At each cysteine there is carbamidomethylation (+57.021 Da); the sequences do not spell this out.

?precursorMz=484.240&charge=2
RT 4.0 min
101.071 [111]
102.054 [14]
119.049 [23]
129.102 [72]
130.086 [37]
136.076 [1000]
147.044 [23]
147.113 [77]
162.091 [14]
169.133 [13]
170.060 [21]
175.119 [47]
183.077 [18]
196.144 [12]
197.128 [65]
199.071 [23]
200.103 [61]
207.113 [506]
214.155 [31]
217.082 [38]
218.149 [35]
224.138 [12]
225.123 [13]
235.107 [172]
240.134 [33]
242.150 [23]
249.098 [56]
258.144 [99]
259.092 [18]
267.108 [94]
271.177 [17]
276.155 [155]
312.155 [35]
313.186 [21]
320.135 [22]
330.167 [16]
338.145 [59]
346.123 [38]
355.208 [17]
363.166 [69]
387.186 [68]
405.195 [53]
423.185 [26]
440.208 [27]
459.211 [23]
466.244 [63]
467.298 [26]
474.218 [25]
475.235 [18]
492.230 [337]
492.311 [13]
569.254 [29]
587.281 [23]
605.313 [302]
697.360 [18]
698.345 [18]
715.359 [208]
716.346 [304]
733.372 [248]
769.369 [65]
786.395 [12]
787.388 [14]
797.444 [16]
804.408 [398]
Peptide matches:
1) YAQLSEEK, 0.99
PTMs: none
Intensity explained: 83%
Bond coverage: 7 of 7
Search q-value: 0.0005
Precursor neutral mass: 966.465 Da
Ion assignments: Q immonium 101.071 | E immonium 102.054 | y1-H2O+ 129.102 | y1-NH3+ 130.086 | Y immonium 136.076 | y1+ 147.113 | internal SE-H2O 199.071 | internal AQ 200.103 | a2+ 207.113 | internal QL-CO 214.155 | internal SE 217.082 | b2+ 235.107 | internal QL 242.150 | y2-H2O+ 258.144 | internal EE 259.092 | y2+ 276.155 | internal LSE-H2O 312.155 | internal AQL 313.186 | internal LSE 330.167 | internal SEE 346.123 | b3+ 363.166 | y3-H2O+ 387.186 | y3+ 405.195 | internal LSEE 459.211 | y4-H2O+ 474.218 | parent-H2O++ 475.235 | y4+ 492.230 | y5+ 605.313 | y6-H2O+ 715.359 | y6-NH3+ 716.346 | y6+ 733.372 | y7-H2O+ 786.395 | y7-NH3+ 787.388 | y7+ 804.408

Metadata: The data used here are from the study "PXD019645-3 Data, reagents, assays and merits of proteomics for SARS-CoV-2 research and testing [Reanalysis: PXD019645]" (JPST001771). Experimental condition: material: cells. Proteins were cut into peptides with trypsin. The measurements were made on Orbitrap Fusion Lumos.